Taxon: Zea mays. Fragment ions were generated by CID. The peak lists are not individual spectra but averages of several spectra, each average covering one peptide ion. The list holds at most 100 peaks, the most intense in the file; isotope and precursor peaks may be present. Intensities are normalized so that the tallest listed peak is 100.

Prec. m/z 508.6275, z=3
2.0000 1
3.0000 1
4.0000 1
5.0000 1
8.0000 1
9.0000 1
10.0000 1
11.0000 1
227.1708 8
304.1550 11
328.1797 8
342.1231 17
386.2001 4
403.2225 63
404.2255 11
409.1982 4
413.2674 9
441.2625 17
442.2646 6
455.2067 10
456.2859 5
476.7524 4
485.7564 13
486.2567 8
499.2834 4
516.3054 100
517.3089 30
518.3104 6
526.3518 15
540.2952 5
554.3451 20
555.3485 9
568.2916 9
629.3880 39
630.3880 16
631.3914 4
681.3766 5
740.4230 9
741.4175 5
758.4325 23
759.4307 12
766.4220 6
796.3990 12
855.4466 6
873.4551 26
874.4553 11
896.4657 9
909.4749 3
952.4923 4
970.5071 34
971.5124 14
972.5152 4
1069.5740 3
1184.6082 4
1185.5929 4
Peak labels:
y2 +ER 304.16
y3 +V 403.22
y4 +L 516.31
y5 +L 629.39
y6 +E 758.43
y7 +D 873.46
y8 +P 970.51
y8^2+ 485.76
y9 +V 1069.57
y10 +D 1184.61
b2 +IL 227.17
b5 +LDV 554.35
b7 +PD 766.42
y3-17 386.20
y4-17 499.28
y6-18 740.42
y7-18 855.45
y8-18 952.49
y8-18^2+ 476.75
a5 526.35
int(LDV) 328.18
int(PDE) 342.12
int(LLDV) 441.26
int(PDEL) 455.21
int(PDELL) 568.29
y3 isotope 404.23
int(LLDV) isotope 442.26
y8^2+ isotope 486.26
y4 isotope 517.31
y4 2nd isotope 518.31
b5 isotope 555.35
y5 isotope 630.39
y5 2nd isotope 631.39
y6-18 isotope 741.42
y6 isotope 759.43
y7 isotope 874.46
y8 isotope 971.51
y8 2nd isotope 972.52
y10 isotope 1185.59
ID: ILLDVPDELLVER
ID confidence: 99%
Also possible: none close
Modifications: none
Formula: C69H118N16O22
Calculated mass: 1522.8607 Da
Matched intensity: 92%
Backbone bonds with an ion: 10 of 12
From protein: Adenylate kinase, chloroplastic (ADK1, P43188)
Residues: 113-125
Stretches of unproven order: E12-R13